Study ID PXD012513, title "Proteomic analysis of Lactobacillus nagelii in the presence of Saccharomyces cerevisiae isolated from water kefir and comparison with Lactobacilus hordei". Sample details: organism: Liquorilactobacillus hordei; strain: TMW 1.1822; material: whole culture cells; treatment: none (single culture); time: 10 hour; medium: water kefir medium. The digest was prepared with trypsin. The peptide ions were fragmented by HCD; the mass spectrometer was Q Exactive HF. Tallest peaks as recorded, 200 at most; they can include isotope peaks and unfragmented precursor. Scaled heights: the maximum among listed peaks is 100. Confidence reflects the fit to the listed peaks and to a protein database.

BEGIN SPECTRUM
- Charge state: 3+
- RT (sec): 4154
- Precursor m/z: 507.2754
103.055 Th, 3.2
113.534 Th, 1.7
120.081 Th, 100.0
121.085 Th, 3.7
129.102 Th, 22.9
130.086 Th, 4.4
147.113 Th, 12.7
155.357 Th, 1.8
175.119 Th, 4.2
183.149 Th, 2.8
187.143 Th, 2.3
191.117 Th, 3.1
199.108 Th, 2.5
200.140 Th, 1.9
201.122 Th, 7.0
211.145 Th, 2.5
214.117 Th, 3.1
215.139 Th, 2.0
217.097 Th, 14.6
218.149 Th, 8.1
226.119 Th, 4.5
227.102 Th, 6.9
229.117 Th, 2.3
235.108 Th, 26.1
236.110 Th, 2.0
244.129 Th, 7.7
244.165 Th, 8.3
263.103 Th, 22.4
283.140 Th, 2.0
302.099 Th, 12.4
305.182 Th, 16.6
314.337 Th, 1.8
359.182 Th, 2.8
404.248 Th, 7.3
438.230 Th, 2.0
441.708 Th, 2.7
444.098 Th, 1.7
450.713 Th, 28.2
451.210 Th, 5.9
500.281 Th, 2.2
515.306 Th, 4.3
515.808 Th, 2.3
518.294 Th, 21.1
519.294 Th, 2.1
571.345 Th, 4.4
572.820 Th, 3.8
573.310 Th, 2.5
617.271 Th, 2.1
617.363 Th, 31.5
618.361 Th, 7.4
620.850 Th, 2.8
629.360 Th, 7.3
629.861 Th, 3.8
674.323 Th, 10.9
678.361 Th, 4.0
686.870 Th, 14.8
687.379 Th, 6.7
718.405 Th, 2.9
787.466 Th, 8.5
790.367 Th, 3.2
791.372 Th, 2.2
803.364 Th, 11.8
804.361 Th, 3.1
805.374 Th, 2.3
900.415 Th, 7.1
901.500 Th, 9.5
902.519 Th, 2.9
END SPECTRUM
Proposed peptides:
#1 FDIDKNGIVNVSAK [0.99]
Modified residues: none
Intensity explained: 68%
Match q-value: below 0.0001
Ions assigned: 120.081 F immonium | 617.363 y6 | 235.108 a2 | 129.102 y1-18 | 263.103 b2 | 518.294 y5 | 305.182 y3 | 686.870 y13(2+) | 147.113 y1 | 901.500 y9 | 787.466 y8 | 218.149 y2 | 244.129 internal DK | 618.361 y6 iso1 | 404.248 y4 | 629.360 y12(2+) | 201.122 y2-17 | 130.086 y1-17 | 515.306 y10(2+) | 678.361 b13-18(2+) | 629.861 y12(2+) iso1 | 572.820 y11(2+) | 121.085 F immonium iso1 | 790.367 b7 | 214.117 internal VN | 620.850 y12-17(2+) | 515.808 y10(2+) iso1 | 229.117 internal DI | 500.281 y5-18 | 791.372 b7 iso1 | 519.294 y5 iso1 | 236.110 a2 iso1 | 200.140 y2-18